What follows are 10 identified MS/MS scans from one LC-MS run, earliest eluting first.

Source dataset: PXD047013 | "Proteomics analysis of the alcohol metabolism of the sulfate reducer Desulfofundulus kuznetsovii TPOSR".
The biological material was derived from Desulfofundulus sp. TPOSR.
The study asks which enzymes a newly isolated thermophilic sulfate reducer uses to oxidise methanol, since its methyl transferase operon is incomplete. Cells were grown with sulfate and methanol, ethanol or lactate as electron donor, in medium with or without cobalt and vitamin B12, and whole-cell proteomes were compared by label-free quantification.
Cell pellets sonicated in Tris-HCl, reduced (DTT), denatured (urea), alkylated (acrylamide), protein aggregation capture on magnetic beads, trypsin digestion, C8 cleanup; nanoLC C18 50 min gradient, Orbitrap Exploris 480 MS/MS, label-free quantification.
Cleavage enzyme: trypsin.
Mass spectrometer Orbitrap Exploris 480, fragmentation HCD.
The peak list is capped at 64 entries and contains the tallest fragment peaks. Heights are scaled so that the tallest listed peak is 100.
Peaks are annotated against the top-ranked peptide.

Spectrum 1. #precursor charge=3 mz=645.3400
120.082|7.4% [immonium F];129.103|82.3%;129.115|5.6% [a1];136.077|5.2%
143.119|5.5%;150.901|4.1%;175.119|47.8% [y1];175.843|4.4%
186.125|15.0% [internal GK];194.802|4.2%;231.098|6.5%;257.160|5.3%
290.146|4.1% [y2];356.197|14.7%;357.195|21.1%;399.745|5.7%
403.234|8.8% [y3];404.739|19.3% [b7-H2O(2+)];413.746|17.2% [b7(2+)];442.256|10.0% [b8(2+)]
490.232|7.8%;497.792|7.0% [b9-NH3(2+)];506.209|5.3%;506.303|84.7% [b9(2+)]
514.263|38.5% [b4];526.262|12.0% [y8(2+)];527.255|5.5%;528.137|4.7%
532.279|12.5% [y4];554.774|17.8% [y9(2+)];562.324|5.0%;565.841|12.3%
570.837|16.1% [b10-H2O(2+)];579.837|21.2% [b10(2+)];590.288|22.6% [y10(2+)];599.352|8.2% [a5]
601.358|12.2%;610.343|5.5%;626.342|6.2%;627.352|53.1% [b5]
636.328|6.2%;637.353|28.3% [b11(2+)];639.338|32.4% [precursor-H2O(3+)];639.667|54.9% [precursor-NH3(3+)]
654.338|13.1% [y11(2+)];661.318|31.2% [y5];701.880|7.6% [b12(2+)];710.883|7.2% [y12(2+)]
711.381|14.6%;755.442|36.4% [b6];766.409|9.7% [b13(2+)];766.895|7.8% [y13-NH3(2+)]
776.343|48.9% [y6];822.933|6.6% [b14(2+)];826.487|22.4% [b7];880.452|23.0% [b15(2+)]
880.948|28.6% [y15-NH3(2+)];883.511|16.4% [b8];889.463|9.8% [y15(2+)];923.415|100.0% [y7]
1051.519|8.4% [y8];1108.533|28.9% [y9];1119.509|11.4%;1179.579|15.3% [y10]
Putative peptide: RVEEIKAGKFDEELDR (0.99)
Monoisotopic mass: 1932.9905 Da
Bonds covered: 13 of 15

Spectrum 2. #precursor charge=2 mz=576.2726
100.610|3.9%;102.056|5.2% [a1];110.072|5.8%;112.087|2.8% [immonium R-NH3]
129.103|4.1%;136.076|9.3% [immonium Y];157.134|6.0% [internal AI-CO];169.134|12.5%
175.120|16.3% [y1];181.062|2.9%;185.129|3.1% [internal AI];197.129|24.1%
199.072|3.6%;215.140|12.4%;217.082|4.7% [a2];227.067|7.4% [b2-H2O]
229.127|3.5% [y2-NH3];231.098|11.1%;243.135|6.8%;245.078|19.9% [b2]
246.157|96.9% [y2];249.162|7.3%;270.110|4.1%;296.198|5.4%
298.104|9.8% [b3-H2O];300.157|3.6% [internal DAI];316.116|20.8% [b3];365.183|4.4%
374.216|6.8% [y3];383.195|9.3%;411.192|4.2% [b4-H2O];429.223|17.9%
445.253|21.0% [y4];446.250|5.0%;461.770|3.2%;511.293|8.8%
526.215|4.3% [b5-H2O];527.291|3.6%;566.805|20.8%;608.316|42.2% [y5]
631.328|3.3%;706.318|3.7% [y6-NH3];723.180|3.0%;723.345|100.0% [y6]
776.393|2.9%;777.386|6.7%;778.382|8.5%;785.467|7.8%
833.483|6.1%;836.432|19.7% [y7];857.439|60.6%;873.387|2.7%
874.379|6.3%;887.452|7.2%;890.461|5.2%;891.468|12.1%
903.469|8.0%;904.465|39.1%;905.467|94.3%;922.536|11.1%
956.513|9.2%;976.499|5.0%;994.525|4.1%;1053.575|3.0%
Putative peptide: EDAIDYAQAR (0.99)
Monoisotopic mass: 1150.5255 Da
Bonds covered: 8 of 9

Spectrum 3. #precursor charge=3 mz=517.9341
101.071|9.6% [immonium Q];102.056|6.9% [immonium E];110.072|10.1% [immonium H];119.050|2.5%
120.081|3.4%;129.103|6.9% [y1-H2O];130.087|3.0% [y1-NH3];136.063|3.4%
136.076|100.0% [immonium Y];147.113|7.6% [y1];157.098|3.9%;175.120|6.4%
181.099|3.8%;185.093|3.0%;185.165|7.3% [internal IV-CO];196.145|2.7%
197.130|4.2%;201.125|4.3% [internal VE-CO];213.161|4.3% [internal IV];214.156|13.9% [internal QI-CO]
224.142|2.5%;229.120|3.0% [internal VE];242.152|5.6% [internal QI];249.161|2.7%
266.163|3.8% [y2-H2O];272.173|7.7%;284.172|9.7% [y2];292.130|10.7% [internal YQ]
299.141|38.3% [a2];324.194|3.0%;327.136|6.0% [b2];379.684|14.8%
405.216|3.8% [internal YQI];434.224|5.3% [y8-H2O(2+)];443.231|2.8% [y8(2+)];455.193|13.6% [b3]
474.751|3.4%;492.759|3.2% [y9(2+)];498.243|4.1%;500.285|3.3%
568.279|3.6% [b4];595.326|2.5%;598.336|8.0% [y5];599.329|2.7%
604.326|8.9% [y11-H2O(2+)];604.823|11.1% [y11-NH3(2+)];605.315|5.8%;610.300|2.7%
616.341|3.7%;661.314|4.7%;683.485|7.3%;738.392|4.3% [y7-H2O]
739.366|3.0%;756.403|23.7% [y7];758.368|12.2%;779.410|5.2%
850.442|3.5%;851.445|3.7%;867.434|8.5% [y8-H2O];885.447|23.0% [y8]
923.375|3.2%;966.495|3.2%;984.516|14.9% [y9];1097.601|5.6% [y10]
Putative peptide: YYQIVEGTSNIHK (0.99)
Monoisotopic mass: 1550.7729 Da
Bonds covered: 8 of 12

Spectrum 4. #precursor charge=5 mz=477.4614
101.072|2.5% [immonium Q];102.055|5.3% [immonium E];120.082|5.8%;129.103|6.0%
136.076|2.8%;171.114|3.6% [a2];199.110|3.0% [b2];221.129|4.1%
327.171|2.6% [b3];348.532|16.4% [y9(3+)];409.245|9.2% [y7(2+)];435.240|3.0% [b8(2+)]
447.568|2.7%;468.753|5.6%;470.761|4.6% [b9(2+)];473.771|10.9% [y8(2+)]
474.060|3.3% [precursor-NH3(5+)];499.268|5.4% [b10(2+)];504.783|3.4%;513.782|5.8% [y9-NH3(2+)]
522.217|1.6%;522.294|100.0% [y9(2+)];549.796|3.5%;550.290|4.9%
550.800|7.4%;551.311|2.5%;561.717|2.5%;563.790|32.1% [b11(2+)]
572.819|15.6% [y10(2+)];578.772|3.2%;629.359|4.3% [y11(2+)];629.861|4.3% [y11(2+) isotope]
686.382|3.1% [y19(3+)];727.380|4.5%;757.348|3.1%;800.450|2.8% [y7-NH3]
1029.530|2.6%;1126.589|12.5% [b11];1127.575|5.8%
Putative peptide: PTQMARALAGEITPEMKRVAGR (0.90)
Monoisotopic mass: 2382.2624 Da
Bonds covered: 10 of 21

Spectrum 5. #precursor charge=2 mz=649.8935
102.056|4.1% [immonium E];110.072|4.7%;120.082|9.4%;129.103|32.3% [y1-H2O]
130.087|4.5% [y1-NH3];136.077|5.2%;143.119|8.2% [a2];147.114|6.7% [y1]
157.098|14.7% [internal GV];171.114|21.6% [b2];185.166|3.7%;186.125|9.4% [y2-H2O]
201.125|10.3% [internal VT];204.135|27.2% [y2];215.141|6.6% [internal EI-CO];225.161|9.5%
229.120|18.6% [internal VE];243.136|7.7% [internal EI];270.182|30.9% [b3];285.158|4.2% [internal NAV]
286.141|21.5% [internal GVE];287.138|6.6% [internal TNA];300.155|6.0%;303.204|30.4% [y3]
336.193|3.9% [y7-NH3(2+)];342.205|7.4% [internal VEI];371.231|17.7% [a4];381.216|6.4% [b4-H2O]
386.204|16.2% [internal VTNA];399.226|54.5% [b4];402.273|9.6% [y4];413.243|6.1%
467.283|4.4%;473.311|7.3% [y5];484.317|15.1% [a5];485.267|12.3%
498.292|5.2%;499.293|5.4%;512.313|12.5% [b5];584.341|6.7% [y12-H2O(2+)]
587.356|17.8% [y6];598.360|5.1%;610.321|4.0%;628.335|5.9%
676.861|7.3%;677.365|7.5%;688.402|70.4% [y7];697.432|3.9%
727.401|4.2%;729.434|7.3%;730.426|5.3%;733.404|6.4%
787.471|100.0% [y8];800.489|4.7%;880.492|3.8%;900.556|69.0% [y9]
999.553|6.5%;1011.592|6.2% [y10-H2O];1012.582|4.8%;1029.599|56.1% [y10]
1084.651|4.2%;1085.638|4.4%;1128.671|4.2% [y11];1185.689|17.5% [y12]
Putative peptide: LGVEIVTNAVVGK (0.99)
Monoisotopic mass: 1297.7606 Da
Bonds covered: 12 of 12

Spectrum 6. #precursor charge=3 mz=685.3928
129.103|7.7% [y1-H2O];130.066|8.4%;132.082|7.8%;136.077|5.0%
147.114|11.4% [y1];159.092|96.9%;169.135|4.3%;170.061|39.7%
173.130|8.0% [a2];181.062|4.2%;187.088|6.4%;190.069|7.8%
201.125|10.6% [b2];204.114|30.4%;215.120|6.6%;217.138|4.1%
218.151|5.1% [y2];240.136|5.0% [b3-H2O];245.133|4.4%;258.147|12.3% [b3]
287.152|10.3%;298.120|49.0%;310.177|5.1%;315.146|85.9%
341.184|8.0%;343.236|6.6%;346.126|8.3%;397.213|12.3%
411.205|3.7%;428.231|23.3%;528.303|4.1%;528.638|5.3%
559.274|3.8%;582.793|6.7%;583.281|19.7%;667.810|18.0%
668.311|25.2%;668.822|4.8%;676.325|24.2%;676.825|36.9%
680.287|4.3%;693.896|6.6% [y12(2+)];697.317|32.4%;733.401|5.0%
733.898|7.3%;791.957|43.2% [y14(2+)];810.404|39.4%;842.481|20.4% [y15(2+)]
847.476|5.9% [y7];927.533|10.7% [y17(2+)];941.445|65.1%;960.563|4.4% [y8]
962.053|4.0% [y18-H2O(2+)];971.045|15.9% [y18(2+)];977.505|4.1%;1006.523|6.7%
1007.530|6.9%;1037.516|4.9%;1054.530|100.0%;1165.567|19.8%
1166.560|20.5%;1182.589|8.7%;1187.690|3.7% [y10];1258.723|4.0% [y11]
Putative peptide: ISGLTPVQANILKQEMLAK (0.90)
Monoisotopic mass: 2053.1605 Da
Bonds covered: 12 of 18
Apparently also in the isolation window: WQIMINGESYK (2+), giving y2 at 310.177, b2 at 315.146, y3 at 397.213, b3 at 428.231, b4 at 559.274, y6 at 697.317, y7 at 810.404, y8 at 941.445, y9 at 1054.530, y10 at 1182.589

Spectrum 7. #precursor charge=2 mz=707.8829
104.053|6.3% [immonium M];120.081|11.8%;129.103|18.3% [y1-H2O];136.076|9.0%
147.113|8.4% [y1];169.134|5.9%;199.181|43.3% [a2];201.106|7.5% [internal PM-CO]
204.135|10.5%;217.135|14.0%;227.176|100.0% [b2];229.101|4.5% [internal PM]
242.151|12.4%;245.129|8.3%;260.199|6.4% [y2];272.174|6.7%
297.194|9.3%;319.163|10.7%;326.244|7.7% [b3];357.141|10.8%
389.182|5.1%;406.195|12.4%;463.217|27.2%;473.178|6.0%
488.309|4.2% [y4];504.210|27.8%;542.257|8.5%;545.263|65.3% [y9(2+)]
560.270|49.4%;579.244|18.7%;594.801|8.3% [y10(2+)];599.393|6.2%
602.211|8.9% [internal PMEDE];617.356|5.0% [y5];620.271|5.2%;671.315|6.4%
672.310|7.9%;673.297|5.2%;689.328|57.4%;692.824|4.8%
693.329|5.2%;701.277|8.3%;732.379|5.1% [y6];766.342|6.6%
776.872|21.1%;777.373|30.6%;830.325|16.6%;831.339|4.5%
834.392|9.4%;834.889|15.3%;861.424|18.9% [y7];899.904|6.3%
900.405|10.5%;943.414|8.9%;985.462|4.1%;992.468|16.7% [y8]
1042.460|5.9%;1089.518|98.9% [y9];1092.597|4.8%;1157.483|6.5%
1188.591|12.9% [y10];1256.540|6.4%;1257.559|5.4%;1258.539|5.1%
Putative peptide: ILVPMEDEVEIK (0.99)
Monoisotopic mass: 1413.7425 Da
Bonds covered: 9 of 11

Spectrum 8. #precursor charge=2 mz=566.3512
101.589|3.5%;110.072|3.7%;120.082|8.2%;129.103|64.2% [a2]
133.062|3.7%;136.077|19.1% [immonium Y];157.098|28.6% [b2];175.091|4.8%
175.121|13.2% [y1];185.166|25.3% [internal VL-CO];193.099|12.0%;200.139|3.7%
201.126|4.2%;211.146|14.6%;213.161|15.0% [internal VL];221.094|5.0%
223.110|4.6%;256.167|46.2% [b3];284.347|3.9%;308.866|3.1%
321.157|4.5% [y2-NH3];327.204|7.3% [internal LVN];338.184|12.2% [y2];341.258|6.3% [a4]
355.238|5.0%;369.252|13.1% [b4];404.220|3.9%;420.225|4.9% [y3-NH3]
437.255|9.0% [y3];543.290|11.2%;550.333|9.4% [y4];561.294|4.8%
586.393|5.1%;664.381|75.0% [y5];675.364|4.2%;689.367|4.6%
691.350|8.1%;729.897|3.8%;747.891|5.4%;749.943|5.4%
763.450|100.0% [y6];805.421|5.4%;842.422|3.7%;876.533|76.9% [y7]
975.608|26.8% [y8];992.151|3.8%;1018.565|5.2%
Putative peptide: GVVLVNLVYR (0.99)
Monoisotopic mass: 1130.6812 Da
Bonds covered: 8 of 9

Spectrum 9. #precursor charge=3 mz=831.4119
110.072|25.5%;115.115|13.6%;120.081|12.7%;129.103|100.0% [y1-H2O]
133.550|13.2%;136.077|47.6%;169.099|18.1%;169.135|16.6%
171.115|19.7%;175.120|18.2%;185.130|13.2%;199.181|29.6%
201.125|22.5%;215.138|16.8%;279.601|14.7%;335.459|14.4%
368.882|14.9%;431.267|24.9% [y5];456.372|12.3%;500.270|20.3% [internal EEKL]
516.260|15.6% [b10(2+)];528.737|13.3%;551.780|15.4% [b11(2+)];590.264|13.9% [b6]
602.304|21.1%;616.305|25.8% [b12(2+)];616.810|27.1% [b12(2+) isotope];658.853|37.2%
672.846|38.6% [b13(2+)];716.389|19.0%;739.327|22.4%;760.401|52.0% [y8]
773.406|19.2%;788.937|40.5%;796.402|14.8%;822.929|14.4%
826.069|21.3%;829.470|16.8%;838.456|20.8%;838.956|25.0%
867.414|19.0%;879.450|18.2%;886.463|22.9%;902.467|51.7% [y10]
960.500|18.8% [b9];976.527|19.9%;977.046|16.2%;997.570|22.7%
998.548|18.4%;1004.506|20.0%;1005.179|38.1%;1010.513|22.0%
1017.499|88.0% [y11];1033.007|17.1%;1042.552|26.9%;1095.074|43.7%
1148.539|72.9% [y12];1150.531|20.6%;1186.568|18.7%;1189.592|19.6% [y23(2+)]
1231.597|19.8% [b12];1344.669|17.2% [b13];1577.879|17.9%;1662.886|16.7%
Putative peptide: GGKSMEEKLAAEIMDAANNTGGAVK (0.90)
Monoisotopic mass: 2491.2047 Da
Bonds covered: 11 of 24

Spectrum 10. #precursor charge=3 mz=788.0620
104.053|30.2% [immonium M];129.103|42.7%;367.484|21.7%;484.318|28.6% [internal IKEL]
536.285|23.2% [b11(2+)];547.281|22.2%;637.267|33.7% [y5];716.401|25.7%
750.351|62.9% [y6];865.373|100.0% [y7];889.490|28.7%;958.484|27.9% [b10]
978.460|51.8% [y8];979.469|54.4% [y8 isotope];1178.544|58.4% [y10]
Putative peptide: AGMGAEAIKELLAEIDLDEMSR (0.90)
Monoisotopic mass: 2361.1556 Da
Bonds covered: 7 of 21